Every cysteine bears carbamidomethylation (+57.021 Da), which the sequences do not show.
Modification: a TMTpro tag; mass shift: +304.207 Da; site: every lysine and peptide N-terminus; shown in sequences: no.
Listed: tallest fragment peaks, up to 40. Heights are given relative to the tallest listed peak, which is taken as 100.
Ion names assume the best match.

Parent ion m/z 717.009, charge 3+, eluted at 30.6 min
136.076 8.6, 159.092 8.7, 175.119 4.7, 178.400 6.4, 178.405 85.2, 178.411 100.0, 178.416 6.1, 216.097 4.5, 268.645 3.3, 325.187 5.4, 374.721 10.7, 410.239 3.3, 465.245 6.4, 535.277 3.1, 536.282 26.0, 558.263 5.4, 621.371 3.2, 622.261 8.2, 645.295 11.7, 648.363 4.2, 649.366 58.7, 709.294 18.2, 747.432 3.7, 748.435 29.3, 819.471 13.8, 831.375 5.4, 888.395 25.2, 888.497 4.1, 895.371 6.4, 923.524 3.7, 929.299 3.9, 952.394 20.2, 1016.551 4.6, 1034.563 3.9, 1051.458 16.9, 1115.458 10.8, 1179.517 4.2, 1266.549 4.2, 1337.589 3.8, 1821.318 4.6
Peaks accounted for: imm Y = 136.076 | imm W = 159.092 | y1+ = 175.119 | internal-SQ = 216.097 | b1+ = 465.245 | b2+ = 536.282 | y5-CH4SO+ = 558.263 | a3+ = 621.371 | y5+ = 622.261 | y6-CH4SO+ = 645.295 | b3+ = 649.366 | y6+ = 709.294 | b4+ = 748.435 | b5+ = 819.471 | y7-CH4SO+ = 831.375 | y8-CH4SO+ = 888.395 | b6-H2O+ = 888.497 | y7+ = 895.371 | y8+ = 952.394 | b7-H2O+ = 1016.551 | b7+ = 1034.563 | y9-CH4SO+ = 1051.458 | y9+ = 1115.458 | y10-CH4SO+ = 1179.517 | y11-CH4SO+ = 1266.549 | y12-CH4SO+ = 1337.589
Proposed peptide: CALVASQYGWSGNM(+15.99)ER
Confidence: 0.99
Molecular formula: C85[13C]7H142N24[15N]2O29S2
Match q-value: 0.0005

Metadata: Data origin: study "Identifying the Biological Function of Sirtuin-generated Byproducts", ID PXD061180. Source species: Homo sapiens. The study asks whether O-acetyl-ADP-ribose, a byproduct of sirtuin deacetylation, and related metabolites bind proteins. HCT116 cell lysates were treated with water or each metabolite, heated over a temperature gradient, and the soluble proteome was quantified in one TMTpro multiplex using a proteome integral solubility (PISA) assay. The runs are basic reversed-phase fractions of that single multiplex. Recorded for this sample: strain: HCT116; material: cell lysate; extract: soluble fraction after 48-58 °C heat gradient; multiplexed treatments: water control, O-acetyl-ADP-ribose, ADP-ribose, nicotinamide, NAD, AMP (1 mM each). Peptides were produced with trypsin as the protease. These are HCD spectra acquired on Orbitrap Fusion Lumos.